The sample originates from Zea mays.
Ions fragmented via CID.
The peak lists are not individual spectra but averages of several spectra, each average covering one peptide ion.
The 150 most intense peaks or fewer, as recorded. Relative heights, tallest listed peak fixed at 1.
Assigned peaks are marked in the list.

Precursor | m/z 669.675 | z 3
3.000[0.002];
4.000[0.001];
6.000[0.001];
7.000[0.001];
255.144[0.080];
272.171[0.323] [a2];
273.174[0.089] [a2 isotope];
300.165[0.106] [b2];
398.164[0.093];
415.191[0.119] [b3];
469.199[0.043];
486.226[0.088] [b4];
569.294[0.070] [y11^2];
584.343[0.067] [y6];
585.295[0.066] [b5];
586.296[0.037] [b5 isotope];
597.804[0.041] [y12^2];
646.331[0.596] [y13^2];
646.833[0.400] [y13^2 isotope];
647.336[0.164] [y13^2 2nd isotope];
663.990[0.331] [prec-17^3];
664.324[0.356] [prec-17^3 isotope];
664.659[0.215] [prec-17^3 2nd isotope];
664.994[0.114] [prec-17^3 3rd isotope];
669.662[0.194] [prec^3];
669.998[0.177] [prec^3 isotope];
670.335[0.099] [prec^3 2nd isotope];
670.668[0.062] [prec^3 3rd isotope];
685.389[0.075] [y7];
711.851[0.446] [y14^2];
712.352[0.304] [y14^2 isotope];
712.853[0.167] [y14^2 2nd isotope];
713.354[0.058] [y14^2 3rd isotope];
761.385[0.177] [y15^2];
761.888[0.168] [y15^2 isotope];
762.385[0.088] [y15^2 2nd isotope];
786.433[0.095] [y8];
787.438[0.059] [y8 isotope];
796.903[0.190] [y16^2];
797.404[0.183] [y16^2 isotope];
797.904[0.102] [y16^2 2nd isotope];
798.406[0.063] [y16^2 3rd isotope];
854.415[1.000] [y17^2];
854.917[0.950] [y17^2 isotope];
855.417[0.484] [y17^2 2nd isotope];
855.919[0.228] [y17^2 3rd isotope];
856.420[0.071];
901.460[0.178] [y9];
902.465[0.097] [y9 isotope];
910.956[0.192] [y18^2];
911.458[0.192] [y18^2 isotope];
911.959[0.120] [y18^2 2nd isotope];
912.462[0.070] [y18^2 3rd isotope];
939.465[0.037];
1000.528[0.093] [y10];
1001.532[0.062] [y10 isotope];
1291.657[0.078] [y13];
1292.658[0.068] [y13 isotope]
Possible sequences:
1. WIDAVMPGHVDTTGGPVVR (confidence 0.99)
Molecular formula: C89H139N25O26S; Explained intensity: 97%; Backbone bonds with an ion: 13 of 18